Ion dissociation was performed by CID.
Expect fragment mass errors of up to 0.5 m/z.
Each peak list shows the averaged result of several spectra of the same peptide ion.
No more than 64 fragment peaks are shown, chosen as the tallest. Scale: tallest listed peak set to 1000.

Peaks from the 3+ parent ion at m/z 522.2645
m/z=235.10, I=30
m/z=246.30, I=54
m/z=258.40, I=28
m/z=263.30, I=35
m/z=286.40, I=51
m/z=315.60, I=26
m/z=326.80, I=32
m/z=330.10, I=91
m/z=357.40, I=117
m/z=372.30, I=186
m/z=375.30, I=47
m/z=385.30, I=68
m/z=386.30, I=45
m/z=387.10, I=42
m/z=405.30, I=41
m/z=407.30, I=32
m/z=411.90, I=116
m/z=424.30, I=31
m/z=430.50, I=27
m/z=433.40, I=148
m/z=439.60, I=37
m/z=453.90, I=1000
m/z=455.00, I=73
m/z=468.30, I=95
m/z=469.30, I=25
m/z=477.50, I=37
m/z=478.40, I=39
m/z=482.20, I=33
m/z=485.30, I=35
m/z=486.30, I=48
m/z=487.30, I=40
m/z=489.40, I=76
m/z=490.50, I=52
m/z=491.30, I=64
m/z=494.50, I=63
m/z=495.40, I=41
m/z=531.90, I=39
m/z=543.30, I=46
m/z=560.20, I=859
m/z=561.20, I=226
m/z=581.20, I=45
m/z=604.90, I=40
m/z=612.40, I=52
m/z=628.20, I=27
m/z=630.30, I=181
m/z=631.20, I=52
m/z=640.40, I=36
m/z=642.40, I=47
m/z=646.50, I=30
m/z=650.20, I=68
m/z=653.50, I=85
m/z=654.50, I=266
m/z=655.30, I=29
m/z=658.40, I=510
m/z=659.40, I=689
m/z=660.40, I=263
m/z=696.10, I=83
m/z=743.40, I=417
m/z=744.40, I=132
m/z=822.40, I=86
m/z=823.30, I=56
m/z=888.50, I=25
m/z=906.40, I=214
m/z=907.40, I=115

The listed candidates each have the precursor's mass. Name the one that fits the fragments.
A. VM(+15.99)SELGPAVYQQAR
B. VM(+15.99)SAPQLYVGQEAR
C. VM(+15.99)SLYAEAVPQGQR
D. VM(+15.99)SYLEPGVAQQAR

It is B, VM(+15.99)SAPQLYVGQEAR. Ion matches (b and y): 3 for A, 14 for B, 3 for C and 3 for D.

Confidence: 0.99
What each peak is: 453.90 (b8^2), 560.20 (y5), 659.40 (y6), 743.40 (b7), 561.20 (y5 isotope), 906.40 (b8), 372.30 (b7^2), 630.30 (b6), 744.40 (b7 isotope), 411.90 (y7^2), 907.40 (b8 isotope), 468.30 (y8^2), 330.10 (y6^2), 822.40 (y7), 696.10 (b13^2), 823.30 (y7 isotope), 246.30 (y2), 631.20 (b6 isotope), 375.30 (y3), 543.30 (y5-NH3), 405.30 (b4)